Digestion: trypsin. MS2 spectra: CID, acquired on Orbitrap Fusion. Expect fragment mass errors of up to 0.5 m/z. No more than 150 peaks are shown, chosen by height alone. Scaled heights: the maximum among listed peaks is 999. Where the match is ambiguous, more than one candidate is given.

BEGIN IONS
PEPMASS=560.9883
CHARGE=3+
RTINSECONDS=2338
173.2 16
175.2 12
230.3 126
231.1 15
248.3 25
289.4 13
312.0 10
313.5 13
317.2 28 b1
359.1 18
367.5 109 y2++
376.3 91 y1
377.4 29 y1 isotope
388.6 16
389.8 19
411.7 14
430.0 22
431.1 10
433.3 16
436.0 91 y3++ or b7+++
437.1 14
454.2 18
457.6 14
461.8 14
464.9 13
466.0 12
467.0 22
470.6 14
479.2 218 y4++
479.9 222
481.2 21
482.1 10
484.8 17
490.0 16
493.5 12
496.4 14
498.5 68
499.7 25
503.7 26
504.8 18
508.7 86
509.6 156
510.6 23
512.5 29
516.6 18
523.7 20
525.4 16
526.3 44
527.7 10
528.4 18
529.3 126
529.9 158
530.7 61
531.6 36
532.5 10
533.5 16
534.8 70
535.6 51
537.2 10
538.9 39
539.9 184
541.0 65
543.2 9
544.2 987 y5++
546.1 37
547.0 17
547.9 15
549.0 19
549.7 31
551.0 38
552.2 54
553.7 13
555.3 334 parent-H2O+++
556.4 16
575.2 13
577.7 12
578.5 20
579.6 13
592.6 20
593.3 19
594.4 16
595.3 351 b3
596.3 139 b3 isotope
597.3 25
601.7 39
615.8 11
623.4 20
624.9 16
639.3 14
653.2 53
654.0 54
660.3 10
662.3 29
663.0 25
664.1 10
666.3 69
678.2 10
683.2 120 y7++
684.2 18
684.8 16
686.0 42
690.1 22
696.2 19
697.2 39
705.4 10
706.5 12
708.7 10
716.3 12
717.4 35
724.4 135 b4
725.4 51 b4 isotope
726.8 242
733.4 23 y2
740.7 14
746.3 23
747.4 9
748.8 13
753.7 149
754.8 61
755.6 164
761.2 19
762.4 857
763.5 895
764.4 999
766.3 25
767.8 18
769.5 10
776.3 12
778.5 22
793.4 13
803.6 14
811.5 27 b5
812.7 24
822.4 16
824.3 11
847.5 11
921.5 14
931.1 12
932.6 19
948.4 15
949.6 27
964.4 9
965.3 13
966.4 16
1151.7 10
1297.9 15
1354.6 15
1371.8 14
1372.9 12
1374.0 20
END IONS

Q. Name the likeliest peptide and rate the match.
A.
* [TMT6plex]-SYDESHK[TMT6plex]K[TMT6plex]: secure, 99%

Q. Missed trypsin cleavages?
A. After K7; 1 in total.